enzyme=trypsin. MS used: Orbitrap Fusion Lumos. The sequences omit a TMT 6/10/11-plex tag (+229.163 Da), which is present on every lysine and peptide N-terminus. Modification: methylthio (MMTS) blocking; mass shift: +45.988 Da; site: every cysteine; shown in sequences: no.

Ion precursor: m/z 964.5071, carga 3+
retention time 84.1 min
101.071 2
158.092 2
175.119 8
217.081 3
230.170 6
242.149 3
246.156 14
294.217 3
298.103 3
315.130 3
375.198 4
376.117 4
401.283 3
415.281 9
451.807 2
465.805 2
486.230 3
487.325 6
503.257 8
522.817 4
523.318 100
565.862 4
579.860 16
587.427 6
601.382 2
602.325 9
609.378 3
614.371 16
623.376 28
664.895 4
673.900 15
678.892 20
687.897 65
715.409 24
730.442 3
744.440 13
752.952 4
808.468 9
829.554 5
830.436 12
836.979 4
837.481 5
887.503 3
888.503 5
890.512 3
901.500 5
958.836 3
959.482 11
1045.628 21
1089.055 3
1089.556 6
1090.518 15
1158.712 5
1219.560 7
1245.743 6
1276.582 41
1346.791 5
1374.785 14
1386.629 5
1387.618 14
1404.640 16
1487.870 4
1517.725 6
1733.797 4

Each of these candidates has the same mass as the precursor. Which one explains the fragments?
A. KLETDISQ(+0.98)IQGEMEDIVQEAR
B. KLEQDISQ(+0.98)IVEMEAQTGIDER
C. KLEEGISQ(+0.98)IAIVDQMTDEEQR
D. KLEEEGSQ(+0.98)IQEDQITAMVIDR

Pick A, KLETDISQ(+0.98)IQGEMEDIVQEAR. Compare the matched b and y ions: 33 for A, 5 for B, 5 for C and 5 for D.

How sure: 99%
Explained peaks: imm(Q) 101.071, y(1)-NH3 158.092, y(1) 175.119, int TD 217.081, whole tag 230.170, int IQ 242.149, y(2) 246.156, b(1)(2+) 294.217, int QGE 315.130, y(3) 375.198, int MED 376.117, b(3)(2+) 415.281, b(4)(2+) 465.805, y(4)-NH3 486.230, y(4) 503.257, b(5)(2+) 523.318, b(6)(2+) 579.860, b(1) 587.427, y(5) 602.325, b(7)-H2O(2+) 614.371, b(7)(2+) 623.376, b(8)-H2O(2+) 678.892, b(8)(2+) 687.897, y(6) 715.409, b(9)(2+) 744.440, b(10)(2+) 808.468, b(3) 829.554, y(7) 830.436, b(11)(2+) 836.979, b(11)(2+)+i 837.481, b(12)(2+) 901.500, parent-NH3(3+) 958.836, y(8) 959.482, b(5) 1045.628, b(15)(2+) 1089.055, b(15)(2+)+i 1089.556, y(9) 1090.518, b(6) 1158.712, y(10) 1219.560, b(7) 1245.743, y(11) 1276.582, a(8) 1346.791, b(8) 1374.785, y(12)-H2O 1386.629, y(12)-NH3 1387.618, y(12) 1404.640, b(9) 1487.870, y(13) 1517.725, y(15) 1733.797